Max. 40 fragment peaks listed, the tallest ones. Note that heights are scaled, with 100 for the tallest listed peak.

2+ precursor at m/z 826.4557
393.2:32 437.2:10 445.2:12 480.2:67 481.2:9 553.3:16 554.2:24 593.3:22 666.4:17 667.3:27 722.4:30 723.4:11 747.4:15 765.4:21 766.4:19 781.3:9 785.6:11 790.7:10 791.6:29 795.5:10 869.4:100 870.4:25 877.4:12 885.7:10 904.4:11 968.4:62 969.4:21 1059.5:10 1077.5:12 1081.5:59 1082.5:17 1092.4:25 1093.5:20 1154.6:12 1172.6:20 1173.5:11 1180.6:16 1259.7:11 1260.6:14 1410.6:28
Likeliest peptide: QLTEVLVFELSPDR[Label:13C(6)] - near certain, 99%
Formula: C68[13C]6H120N18O24 | Calculated monoisotopic mass: 1650.8924 Da | Bonds covered: 9 of 13 | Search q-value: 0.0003 | Protein: Exocyst complex component 8 (EXOC8, Q8IYI6) | Location: 389-402 | Protein's organism: Homo sapiens | Observed mass: 1650.897 Da | Stretches of unproven order: Q1-L2, T3-E4, P12-R14
What each peak is:
393.2 → y3
480.2 → y4
481.2 → y4 isotope
553.3 → b5-18
554.2 → b5-17
593.3 → y5
666.4 → b6-18
667.3 → b6-17
722.4 → y6
723.4 → y6 isotope
765.4 → b7-18
869.4 → y7
870.4 → y7 isotope
968.4 → y8
969.4 → y8 isotope
1059.5 → b9
1081.5 → y9
1082.5 → y9 isotope
1154.6 → b10-18
1172.6 → b10
1173.5 → b10 isotope
1180.6 → y10
1259.7 → b11
1410.6 → y12

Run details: Sample species: Homo sapiens. Experimental condition: strain: RPE-1; material: cell lysate; extract: GFP nanotrap immunoprecipitation; silac channels: GFP (light), GFP-SNX3 (medium), GFP-SNX12 (heavy). Peptides were generated by digestion with trypsin. Data were collected with CID fragmentation on LTQ Orbitrap Velos. Fragment masses are of low resolution, good to about 0.5 m/z.